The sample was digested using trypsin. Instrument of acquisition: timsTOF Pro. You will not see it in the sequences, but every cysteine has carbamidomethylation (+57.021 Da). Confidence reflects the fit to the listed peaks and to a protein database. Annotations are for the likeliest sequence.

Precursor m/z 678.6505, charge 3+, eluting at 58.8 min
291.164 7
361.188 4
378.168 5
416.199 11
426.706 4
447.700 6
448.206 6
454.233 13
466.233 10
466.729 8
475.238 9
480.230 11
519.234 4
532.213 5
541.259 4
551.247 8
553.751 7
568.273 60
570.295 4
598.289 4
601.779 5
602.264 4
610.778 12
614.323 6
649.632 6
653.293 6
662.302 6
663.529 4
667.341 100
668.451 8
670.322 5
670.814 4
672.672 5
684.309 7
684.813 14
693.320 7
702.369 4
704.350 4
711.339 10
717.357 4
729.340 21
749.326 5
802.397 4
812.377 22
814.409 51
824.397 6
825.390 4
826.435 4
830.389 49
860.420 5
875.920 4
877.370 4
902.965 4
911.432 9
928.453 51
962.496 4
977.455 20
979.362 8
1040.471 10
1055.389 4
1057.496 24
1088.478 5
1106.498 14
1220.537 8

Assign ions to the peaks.
  291.16 y3 +GSK
  454.23 y4 +Y
  568.27 y5 +N
  667.34 y6 +V
  814.41 y7 +F
  928.45 y8 +N
  1057.50 y9 +E
  614.32 b6
  729.34 b7 +D
  830.39 b8 +T
  977.46 b9 +F
  1106.50 b10 +E
  553.75 b10²⁺
  1220.54 b11 +N
  610.78 b11²⁺
  684.31 b12²⁺ +F
  551.25 y5-NH3
  911.43 y8-NH3
  1040.47 y9-NH3
  711.34 b7-H2O
  812.38 b8-H2O
  480.23 b9-H2O²⁺
  1088.48 b10-H2O
  602.26 b11-NH3²⁺
  802.40 a8
  361.19 int. NFV
  378.17 int. TFE

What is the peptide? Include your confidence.
AKLDEGDTFENFVNYGSK - 0.99

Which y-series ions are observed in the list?
y3, y4, y5, y6, y7, y8 and y9.

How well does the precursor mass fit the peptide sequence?
The error is -4.0 ppm, given a calculated m/z of 678.6532.

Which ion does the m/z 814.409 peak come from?
That's y7 at m/z 814.409, in other words the last 7 residues (FVNYGSK), charge 1+.

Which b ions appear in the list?
b6, b7, b8, b9, b10, b11 and b12.